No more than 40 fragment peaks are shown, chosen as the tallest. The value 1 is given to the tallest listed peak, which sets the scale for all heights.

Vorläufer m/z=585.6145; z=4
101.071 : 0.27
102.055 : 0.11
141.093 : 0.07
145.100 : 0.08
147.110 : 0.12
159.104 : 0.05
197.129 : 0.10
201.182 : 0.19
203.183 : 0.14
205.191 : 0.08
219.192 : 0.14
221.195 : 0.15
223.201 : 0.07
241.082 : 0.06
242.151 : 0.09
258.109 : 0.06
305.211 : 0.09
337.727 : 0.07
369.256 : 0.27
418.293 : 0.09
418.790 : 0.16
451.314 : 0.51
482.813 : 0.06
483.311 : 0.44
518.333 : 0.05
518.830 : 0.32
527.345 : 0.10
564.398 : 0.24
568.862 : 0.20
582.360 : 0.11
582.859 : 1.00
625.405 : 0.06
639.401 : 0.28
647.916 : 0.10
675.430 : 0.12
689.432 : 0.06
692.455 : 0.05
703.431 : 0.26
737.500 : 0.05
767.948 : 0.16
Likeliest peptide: [iTRAQ8plex]-K[iTRAQ8plex]VEAQLQELQLK[iTRAQ8plex] (very strong)
Formula: C84[13C]21H183N26[15N]3O29
Monoisotopic mass: 2338.4352 Da
Precursor mass error: -2.7 ppm
Matched intensity: 65%
Bonds covered: 11 of 11
Stretches of unproven order: none
Peak labels: b5²⁺ 582.859, y1 451.314, b3²⁺ 483.311, b4²⁺ 518.830, b6²⁺ 639.401, b1²⁺ 369.256, Q immonium 101.071, b7²⁺ 703.431, y2 564.398, b2²⁺ 418.790, b8²⁺ 767.948, y3-NH3 675.430, E immonium 102.055, cleaved tag 305.211, b1 737.500, y3 692.455

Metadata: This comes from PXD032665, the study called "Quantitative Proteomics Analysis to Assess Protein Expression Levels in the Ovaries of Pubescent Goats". Sample species: Capra hircus. Conditions of this sample: strain: Anhui white goat; material: ovary; itraq mix: prepubertal and pubertal ovaries. The digest was prepared with trypsin. These spectra were measured on Q Exactive HF.